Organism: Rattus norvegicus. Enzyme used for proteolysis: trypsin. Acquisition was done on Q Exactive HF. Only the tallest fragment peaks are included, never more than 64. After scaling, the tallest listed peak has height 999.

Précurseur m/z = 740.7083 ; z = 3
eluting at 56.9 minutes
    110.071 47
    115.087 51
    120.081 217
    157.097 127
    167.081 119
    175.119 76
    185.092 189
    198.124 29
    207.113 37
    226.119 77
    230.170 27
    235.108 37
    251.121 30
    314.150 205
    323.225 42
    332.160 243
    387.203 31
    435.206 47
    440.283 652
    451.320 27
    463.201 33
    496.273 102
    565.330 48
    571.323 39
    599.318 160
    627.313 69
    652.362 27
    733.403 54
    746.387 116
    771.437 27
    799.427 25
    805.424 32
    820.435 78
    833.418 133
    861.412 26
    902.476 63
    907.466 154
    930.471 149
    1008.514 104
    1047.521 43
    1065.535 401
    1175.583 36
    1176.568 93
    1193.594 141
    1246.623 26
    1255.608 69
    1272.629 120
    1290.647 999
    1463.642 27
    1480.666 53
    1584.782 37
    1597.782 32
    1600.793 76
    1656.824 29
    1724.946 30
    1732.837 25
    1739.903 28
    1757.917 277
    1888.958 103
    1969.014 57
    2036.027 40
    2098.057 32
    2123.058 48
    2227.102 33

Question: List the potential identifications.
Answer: (+304.21)-PSFMYPQGTSSSQMVLR
Certainty: confident
Also possible: none found

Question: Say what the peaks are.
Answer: 120.081 imm F, 175.119 y1, 198.124 internal PQ-CO, 207.113 internal SF-CO, 226.119 internal PQ, 235.108 internal SF, 733.403 y6, 820.435 y7, 902.476 a5, 907.466 y8, 930.471 b5, 1008.514 y9, 1047.521 y10-H2O, 1065.535 y10, 1175.583 y11-H2O, 1176.568 y11-NH3, 1193.594 y11, 1272.629 y12-H2O, 1290.647 y12